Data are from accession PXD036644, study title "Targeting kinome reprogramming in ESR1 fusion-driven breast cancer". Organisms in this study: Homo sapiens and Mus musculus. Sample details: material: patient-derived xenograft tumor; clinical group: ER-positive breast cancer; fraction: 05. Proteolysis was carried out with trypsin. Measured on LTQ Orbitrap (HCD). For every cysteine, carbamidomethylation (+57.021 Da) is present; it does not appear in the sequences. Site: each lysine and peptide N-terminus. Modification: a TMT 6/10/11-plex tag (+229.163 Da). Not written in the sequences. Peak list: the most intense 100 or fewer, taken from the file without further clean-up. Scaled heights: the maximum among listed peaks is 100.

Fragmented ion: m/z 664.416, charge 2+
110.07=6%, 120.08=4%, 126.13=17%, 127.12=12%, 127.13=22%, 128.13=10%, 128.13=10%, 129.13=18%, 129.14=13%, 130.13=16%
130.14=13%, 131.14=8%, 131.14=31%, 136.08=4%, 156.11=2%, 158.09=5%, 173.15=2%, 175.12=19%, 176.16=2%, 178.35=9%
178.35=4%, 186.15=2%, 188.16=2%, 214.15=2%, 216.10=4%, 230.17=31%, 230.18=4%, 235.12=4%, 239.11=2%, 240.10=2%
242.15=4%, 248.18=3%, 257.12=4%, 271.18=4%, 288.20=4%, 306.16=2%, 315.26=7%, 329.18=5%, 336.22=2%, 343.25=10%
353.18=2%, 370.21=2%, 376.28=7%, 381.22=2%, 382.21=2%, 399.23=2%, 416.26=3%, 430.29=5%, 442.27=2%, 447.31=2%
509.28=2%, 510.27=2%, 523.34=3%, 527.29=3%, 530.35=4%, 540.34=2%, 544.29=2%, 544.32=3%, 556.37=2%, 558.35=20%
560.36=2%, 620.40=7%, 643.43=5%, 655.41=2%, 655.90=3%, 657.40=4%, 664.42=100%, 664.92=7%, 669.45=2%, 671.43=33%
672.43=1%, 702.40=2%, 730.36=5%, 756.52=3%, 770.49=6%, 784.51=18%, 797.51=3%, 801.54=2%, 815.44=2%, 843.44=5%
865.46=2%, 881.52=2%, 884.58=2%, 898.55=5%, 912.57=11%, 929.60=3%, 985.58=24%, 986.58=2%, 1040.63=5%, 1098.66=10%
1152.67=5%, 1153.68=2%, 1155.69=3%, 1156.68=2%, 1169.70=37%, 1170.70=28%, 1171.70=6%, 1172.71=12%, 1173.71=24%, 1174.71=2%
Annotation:
126.13 tag reporter
127.12 tag reporter
127.13 tag reporter
128.13 tag reporter
128.13 tag reporter
129.13 tag reporter
129.14 tag reporter
130.13 tag reporter
130.14 tag reporter
131.14 tag reporter
131.14 tag reporter
158.09 y1-NH3
175.12 y1
214.15 internal QL-CO
216.10 internal SQ
230.17 whole tag
242.15 internal QL
257.12 internal QQ
271.18 y2-NH3
288.20 y2
315.26 a1
329.18 internal SQL
343.25 b1
370.21 internal IQQ
399.23 y3-NH3
416.26 y3
430.29 b2
442.27 internal SQLI
527.29 y4-NH3
530.35 a3
540.34 b3-H2O
544.32 y4
558.35 b3
643.43 a4
655.41 prec-H2O²⁺
655.90 prec-NH3²⁺
657.40 y5
664.42 prec²⁺
664.92 prec²⁺ iso1
671.43 b4
672.43 b4 iso1
756.52 a5
770.49 y6
784.51 b5
881.52 y7-NH3
884.58 a6
898.55 y7
912.57 b6
985.58 y8
986.58 y8 iso1
1040.63 b7
Peptide call: LSQLIQQLR
Certainty: very high
Bonds covered: 8 of 8
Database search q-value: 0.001
Neutral mass: 1326.817 Da
Cleavage: one end was not made by the enzyme
Order not fixed by the main ion series: none